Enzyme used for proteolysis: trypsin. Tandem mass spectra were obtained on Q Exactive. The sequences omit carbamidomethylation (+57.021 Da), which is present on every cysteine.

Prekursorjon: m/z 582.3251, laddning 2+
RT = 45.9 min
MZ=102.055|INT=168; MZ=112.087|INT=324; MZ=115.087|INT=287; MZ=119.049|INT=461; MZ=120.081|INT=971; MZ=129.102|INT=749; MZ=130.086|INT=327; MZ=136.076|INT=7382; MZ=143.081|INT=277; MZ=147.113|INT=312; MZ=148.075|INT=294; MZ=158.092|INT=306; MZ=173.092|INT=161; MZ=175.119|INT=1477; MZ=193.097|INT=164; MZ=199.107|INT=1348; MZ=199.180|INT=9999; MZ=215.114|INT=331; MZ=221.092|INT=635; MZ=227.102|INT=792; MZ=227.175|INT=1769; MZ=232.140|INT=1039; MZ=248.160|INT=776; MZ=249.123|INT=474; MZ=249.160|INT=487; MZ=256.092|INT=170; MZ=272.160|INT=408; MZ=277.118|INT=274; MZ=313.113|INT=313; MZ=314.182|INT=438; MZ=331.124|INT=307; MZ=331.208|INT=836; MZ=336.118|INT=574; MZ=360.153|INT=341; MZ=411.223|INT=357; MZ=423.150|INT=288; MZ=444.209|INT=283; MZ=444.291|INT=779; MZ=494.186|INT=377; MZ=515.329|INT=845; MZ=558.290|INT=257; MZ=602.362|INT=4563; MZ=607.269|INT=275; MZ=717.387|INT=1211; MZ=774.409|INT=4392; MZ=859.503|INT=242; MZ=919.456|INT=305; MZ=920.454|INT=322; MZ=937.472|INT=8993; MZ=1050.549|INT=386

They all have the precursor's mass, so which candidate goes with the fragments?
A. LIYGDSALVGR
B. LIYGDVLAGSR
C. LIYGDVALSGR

A fits best. b and y ions matched to peaks: 11 for A, 7 for B and 8 for C.

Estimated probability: 99%
Fragment ions:
112.087 imm R-NH3
136.076 imm Y
158.092 y1-NH3
175.119 y1
193.097 YG-CO internal
199.180 a2
215.114 y2-NH3
221.092 YG internal
227.175 b2
232.140 y2
272.160 SAL internal
314.182 y3-NH3
331.124 GDSA internal
331.208 y3
336.118 YGD internal
423.150 YGDS internal
444.291 y4
515.329 y5
602.362 y6
717.387 y7
774.409 y8
919.456 y9-H2O
920.454 y9-NH3
937.472 y9
1050.549 y10